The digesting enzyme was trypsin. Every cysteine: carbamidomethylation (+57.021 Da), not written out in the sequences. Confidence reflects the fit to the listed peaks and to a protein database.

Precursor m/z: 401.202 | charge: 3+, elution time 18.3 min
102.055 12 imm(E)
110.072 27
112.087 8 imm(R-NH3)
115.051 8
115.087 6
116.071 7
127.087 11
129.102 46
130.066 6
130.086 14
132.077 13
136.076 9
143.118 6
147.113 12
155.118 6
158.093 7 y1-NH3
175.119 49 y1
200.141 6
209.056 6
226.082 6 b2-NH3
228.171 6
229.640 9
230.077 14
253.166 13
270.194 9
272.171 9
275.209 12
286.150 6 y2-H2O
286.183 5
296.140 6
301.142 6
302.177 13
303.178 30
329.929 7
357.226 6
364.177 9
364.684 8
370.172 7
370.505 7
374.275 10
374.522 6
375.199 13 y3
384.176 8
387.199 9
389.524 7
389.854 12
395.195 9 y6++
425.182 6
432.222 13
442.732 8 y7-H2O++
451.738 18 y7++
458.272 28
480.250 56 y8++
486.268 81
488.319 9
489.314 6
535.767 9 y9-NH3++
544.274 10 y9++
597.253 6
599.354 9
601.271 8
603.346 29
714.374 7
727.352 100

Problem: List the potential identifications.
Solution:
1. NQGLREEAER [almost certain]